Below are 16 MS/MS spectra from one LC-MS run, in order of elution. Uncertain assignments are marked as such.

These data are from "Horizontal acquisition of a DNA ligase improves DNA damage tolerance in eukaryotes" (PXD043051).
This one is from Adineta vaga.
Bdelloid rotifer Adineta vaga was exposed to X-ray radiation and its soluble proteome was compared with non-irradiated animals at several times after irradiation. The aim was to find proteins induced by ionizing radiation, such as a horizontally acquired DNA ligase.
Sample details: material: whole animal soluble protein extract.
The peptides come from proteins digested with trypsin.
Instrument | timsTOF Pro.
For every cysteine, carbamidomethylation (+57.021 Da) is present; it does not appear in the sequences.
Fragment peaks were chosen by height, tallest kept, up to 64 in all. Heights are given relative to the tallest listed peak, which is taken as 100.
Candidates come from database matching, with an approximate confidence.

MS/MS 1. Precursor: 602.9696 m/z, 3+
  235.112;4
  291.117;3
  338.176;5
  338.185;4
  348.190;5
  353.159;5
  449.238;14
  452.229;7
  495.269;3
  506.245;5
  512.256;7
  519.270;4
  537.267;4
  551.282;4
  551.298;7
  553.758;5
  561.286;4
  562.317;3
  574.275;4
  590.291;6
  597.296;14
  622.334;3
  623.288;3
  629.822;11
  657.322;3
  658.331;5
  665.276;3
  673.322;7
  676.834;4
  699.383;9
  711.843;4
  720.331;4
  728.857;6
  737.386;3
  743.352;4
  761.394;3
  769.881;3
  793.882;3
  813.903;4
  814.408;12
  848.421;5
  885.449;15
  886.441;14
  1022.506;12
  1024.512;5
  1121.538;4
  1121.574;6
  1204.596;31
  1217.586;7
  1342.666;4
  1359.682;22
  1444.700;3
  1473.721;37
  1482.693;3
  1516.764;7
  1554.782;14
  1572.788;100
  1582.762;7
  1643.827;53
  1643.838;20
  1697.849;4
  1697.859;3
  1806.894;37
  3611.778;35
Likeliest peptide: YAVNTHVHADHITGSGK
How sure: 99%
Assignments:
y4	348.190
y5	449.238
y6	562.317
y7	699.383
y8	814.408
y9	885.449
y10	1022.506
y11	1121.574
y11^2	561.286
y12^2	629.822
y13	1359.682
y14	1473.721
y15	1572.788
y16	1643.827
b2	235.112
b11^2	623.288
y13-NH3	1342.666
y14-NH3^2	728.857
y15-H2O	1554.782
y16-NH3^2	813.903
b15-NH3^2	793.882
precursor-NH3^3	597.296
precursor	1806.894
int THV	338.185
int NTH	353.159
int VNTH	452.229

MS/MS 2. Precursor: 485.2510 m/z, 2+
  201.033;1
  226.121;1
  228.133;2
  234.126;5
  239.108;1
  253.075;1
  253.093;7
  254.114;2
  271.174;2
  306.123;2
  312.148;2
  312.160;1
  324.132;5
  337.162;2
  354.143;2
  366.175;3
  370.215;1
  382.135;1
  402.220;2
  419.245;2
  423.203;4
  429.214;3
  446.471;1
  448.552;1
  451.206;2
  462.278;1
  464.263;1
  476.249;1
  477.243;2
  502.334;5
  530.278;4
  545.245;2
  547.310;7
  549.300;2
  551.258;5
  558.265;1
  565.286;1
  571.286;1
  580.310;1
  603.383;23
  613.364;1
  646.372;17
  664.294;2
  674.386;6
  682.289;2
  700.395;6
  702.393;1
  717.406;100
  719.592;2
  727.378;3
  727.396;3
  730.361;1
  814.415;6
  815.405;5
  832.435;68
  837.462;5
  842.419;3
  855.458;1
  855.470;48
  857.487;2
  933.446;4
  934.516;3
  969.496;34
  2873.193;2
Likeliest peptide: HDAVQMLR
How sure: 99%
Assignments:
y3	419.245
y4	547.310
y5	646.372
y6	717.406
y7	832.435
b2	253.093
b3	324.132
b4	423.203
b5	551.258
b6	682.289
y2-NH3	271.174
y3-NH3	402.220
y4-NH3	530.278
y7-H2O	814.415
y7-NH3	815.405
b3-H2O	306.123
b6-H2O	664.294
precursor-H2O^2	476.249
precursor	969.496
int VQ	228.133

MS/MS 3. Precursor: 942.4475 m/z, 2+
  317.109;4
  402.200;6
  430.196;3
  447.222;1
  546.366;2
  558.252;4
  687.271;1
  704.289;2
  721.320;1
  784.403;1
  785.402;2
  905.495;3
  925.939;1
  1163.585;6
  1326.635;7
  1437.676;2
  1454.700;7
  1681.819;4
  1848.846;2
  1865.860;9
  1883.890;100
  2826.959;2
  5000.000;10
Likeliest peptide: SDNIQYEETEEGTLKK
How sure: 90%
Assignments:
y5	546.366
y8	905.495
y10	1163.585
y11	1326.635
y12	1454.700
y13^2	784.403
y14	1681.819
b3	317.109
b4	430.196
b5	558.252
b6	721.320
y12-NH3	1437.676
b6-NH3	704.289
a4	402.200
precursor	1883.890

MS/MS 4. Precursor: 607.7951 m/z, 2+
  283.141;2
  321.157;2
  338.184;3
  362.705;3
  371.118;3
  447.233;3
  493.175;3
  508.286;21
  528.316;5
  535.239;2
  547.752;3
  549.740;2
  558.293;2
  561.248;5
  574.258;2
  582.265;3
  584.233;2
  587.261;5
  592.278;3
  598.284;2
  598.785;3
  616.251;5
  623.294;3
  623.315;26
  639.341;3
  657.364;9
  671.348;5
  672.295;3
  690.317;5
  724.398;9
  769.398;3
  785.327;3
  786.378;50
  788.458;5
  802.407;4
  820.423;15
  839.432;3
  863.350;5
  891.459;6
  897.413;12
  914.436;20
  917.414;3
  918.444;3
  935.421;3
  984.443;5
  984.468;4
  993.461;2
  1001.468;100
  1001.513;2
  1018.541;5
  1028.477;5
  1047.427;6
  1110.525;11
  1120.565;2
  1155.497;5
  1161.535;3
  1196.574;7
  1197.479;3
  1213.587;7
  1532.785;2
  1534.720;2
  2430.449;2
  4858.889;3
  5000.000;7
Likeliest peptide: NVSQYDGIYR
How sure: 99%
Assignments:
y2	338.184
y4	508.286
y5	623.315
y6	786.378
y7	914.436
y8	1001.468
b5	592.278
y2-NH3	321.157
y7-NH3	897.413
y8-NH3	984.443
b3-H2O	283.141
b5-H2O	574.258
precursor-H2O^2	598.785

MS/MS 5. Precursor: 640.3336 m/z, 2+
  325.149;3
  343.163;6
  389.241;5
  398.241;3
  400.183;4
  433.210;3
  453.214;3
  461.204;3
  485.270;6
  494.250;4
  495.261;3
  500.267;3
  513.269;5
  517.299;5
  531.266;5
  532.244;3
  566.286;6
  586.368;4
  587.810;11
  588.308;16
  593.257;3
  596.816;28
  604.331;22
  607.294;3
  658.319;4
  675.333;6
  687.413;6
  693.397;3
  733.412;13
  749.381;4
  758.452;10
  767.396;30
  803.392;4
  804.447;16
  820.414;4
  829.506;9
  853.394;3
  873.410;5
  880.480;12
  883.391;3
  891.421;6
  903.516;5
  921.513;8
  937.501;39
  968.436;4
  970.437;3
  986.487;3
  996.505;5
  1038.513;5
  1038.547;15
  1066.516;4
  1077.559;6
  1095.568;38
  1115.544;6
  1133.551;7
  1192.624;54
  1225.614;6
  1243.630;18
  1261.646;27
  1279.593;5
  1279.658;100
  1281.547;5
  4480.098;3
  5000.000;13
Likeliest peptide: SPGTGLYSQLEK
How sure: 99%
Assignments:
y3	389.241
y4	517.299
y5	604.331
y6	767.396
y7	880.480
y8	937.501
y9	1038.547
y10	1095.568
y11	1192.624
y11^2	596.816
b4	343.163
b5	400.183
b6	513.269
b9	891.421
b11	1133.551
y4-NH3	500.267
y6-H2O	749.381
y10-H2O	1077.559
y11-H2O^2	587.810
y11-NH3^2	588.308
b4-H2O	325.149
b6-H2O	495.261
b7-H2O	658.319
b9-H2O	873.410
b10-H2O	986.487
b11-H2O	1115.544
a6	485.270
precursor	1279.658

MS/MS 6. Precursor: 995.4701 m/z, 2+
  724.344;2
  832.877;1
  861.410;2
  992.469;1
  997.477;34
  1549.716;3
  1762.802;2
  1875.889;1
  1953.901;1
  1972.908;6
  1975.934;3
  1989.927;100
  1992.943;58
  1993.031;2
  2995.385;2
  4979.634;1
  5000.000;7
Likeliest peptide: NLVDTSQYAHSNEIQDR
How sure: 90%
Assignments:
y7	861.410
y15	1762.802
y16	1875.889
b9	992.469
precursor	1989.927

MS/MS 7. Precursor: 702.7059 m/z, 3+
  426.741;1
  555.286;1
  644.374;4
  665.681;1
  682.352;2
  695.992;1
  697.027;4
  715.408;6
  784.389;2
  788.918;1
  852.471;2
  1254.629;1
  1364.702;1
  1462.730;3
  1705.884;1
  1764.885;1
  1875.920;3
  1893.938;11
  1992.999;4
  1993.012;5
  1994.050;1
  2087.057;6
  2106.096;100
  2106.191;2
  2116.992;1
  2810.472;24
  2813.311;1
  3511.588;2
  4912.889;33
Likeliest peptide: LVEELRQEQEHALQVER
How sure: 90%
Assignments:
y5	644.374
y6	715.408
y7	852.471
y7^2	426.741
y9^2	555.286
y14	1764.885
y15	1893.938
y16	1993.012
b10	1254.629
b12	1462.730
y15-H2O	1875.920
precursor-NH3^3	697.027
precursor	2106.096

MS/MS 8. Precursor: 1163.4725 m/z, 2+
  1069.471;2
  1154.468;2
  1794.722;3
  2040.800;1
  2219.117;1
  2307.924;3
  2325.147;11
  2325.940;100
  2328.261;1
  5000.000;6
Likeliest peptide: VWMDGCYDMVHFGHANACR
How sure: 60%
Also possible: anything else, 40%
Assignments:
y9	1069.471
y15	1794.722
y17	2040.800
precursor-H2O^2	1154.468
precursor	2325.940

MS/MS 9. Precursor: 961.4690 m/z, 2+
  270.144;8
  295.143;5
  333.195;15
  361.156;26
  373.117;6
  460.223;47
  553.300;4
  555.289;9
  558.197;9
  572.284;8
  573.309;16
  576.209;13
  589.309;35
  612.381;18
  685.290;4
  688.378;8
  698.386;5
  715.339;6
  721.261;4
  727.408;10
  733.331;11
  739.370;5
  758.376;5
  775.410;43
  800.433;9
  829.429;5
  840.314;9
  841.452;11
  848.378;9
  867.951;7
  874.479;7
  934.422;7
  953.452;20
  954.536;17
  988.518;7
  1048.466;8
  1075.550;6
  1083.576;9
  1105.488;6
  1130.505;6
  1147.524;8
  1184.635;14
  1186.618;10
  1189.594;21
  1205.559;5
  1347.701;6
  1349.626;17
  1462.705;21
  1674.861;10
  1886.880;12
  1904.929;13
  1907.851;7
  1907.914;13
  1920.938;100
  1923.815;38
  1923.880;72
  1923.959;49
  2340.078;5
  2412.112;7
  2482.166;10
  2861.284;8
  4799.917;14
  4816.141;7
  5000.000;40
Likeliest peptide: SCLVLCNSNVSVQQWK
How sure: 99%
Assignments:
y2	333.195
y4	589.309
y5	688.378
y6	775.410
y7	874.479
y8	988.518
y9	1075.550
y10	1189.594
y11	1349.626
y12	1462.705
y14	1674.861
b3	361.156
b4	460.223
b5	573.309
b6	733.331
b8	934.422
b9	1048.466
b10	1147.524
y4-NH3	572.284
y6-NH3	758.376
y14-NH3^2	829.429
b5-H2O	555.289
b10-NH3	1130.505
Likely also present: ETCNAYTELNDPLVQR [z=2] - b5 576.209, y5 612.381, y6 727.408, b7 840.314, y7 841.452, y8 954.536, y9 1083.576, y10 1184.635

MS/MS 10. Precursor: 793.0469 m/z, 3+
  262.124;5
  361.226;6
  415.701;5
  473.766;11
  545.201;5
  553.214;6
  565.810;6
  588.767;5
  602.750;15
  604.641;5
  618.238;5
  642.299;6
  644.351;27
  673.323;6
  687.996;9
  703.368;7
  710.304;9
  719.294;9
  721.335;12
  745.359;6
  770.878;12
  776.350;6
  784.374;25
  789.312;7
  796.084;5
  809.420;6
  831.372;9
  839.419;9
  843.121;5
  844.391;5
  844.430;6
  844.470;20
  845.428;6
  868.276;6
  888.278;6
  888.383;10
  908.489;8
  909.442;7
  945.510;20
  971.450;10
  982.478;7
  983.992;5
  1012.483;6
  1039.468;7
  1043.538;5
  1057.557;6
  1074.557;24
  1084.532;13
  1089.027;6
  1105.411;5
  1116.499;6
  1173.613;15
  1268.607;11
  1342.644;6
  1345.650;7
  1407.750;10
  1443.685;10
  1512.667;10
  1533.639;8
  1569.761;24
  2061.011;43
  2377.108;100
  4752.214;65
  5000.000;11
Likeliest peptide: SNDPFEHYDVVETSLHFNVK
How sure: 90%
Assignments:
y5	644.351
y7	844.470
y8	945.510
y9	1074.557
y10	1173.613
y14^2	844.430
y16^2	982.478
y17	2061.011
b9	1105.411
b9^2	553.214
b10^2	602.750
b13	1533.639
precursor	2377.108
int EHYD	545.201

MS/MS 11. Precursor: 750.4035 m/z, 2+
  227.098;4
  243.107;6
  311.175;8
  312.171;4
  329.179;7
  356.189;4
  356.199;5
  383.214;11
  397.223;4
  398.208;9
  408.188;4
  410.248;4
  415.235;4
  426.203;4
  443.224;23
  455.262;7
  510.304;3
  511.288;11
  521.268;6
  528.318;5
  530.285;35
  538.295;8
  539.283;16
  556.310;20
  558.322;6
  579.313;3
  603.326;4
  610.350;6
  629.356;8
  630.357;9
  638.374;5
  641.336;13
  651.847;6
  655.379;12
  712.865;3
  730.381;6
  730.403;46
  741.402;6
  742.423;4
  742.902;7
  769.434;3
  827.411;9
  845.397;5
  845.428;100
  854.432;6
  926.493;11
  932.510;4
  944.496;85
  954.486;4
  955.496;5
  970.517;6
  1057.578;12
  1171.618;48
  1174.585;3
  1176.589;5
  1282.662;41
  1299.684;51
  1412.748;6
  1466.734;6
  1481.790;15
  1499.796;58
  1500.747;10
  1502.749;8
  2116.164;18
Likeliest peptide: TVQNIVDTVFAHR
How sure: 99%
Assignments:
y3	383.214
y4	530.285
y5	629.356
y6	730.403
y7	845.428
y8	944.496
y9	1057.578
y10	1171.618
y11	1299.684
b3	329.179
b4	443.224
b5	556.310
b6	655.379
b9	970.517
y7-H2O	827.411
y8-H2O	926.493
y11-NH3	1282.662
y11-H2O^2	641.336
b3-H2O	311.175
b4-NH3	426.203
b5-H2O	538.295
b5-NH3	539.283
b8-NH3	854.432
a5	528.318
precursor-H2O^2	741.402
precursor	1499.796
int QN	243.107
int VQNI	455.262

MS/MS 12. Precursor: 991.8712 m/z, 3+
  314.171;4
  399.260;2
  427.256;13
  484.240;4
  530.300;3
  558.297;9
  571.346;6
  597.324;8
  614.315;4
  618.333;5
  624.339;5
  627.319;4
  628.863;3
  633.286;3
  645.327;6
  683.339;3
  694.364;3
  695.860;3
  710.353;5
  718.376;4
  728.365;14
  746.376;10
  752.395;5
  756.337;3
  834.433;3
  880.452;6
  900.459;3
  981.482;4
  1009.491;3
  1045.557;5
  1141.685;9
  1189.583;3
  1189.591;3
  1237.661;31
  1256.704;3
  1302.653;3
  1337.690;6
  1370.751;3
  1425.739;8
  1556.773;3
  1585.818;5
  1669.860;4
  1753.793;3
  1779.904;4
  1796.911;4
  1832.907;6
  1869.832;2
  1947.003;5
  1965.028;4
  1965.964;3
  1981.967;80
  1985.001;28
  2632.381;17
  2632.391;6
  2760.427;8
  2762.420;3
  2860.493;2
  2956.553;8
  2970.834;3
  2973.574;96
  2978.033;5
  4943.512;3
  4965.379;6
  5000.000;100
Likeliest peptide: IVEPDVHNLGDISTLNDPSVVEELIKK
How sure: 90%
Assignments:
y10	1141.685
y10^2	571.346
y11	1256.704
y11^2	628.863
y12	1370.751
y24	2632.381
y26	2860.493
b11	1189.583
b12	1302.653
b17	1832.907
b15-H2O	1585.818
precursor	2973.574

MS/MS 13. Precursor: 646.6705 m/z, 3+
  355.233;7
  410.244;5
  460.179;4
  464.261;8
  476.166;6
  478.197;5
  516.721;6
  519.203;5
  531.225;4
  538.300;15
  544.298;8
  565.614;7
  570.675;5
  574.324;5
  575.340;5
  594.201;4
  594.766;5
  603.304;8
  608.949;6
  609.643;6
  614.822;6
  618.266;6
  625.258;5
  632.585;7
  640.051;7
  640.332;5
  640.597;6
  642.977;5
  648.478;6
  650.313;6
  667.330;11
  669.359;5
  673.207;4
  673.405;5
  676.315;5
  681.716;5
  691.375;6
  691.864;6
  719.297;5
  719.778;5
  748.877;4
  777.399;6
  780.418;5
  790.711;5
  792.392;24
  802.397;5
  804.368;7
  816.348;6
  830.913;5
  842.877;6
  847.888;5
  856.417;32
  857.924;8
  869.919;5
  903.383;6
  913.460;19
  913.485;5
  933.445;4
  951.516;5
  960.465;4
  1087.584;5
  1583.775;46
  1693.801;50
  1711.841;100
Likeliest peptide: ILQSDFFHAVLEVYEK
How sure: 90%
Assignments:
y5	667.330
y6	780.418
y9	1087.584
y9^2	544.298
y12^2	748.877
y13	1583.775
y13^2	792.392
y14	1711.841
y14^2	856.417
b3	355.233
y5-NH3	650.313
y14-H2O	1693.801
b12-H2O^2	691.864
int QSDF	478.197

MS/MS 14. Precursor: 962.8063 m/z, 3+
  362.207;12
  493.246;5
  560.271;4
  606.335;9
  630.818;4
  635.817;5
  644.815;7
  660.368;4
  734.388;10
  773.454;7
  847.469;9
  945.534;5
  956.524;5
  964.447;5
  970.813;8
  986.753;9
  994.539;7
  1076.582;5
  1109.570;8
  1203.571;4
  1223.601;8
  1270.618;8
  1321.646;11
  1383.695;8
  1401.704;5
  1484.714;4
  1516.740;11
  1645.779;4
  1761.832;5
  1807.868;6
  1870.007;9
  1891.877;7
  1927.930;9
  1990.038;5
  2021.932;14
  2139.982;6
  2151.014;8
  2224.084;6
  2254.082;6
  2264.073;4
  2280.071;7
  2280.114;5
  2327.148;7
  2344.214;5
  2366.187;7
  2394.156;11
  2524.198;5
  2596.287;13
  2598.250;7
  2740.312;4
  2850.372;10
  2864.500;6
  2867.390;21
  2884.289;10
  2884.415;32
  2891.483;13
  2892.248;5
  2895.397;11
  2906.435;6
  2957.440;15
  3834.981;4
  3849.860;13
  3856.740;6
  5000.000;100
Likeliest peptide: MISDIQKENAGTIDFNDFLQLMSQK
How sure: 98%
Assignments:
y3	362.207
y4	493.246
y5	606.335
y6	734.388
y7	847.469
y8	994.539
y9	1109.570
y10	1223.601
y20	2327.148
y23^2	1321.646
b5	560.271
b12^2	644.815
b13	1401.704
b14	1516.740
b21	2394.156
b24	2740.312
b12-H2O	1270.618
b12-H2O^2	635.817
b13-H2O	1383.695
b15-H2O	1645.779
b18-H2O	2021.932
b20-NH3	2264.073
a21	2366.187

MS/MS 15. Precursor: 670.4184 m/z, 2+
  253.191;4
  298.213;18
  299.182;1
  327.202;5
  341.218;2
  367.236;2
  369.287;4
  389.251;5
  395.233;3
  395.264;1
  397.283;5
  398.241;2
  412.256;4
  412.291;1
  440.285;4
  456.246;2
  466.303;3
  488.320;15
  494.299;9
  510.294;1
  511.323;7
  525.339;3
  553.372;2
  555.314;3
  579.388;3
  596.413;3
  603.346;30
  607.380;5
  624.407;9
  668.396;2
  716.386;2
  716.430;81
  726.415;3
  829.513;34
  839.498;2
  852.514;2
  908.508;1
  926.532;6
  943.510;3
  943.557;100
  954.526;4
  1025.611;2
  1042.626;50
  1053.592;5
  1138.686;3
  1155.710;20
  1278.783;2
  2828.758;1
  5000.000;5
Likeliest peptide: ALLVNILDVITR
How sure: 99%
Assignments:
y3	389.251
y4	488.320
y5	603.346
y6	716.430
y7	829.513
y8	943.557
y9	1042.626
y10	1155.710
b3	298.213
b4	397.283
b5	511.323
b6	624.407
b8	852.514
y8-NH3	926.532
y10-NH3	1138.686
b5-NH3	494.299
b6-NH3	607.380
a4	369.287
a6	596.413
int LVN	327.202
int NIL	341.218
int LLVN	440.285
int NILD	456.246

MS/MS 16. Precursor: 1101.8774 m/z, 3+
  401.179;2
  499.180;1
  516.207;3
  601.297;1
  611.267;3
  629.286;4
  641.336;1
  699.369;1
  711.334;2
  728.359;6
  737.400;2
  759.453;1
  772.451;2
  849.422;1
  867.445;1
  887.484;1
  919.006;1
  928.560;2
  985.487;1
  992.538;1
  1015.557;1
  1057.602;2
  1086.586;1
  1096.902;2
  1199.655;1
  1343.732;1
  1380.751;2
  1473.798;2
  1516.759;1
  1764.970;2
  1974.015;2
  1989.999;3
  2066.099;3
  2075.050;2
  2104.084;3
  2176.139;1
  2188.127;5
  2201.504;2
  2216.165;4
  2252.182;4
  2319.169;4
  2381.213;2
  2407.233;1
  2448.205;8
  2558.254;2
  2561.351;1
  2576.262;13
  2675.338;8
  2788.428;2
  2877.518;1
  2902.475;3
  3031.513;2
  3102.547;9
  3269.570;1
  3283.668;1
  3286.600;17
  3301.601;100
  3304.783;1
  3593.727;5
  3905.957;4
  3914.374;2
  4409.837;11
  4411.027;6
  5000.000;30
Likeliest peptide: SNAQDLVQEMLTYLETADYTIREEMVLK
How sure: 90%
Assignments:
y14^2	849.422
y17	2075.050
y18	2188.127
y19	2319.169
y20	2448.205
y21	2576.262
y22	2675.338
y23	2788.428
y25	3031.513
y26	3102.547
b4	401.179
b5	516.207
b6	629.286
b7	728.359
y21-H2O	2558.254
b5-NH3	499.180
b7-NH3	711.334
a6	601.297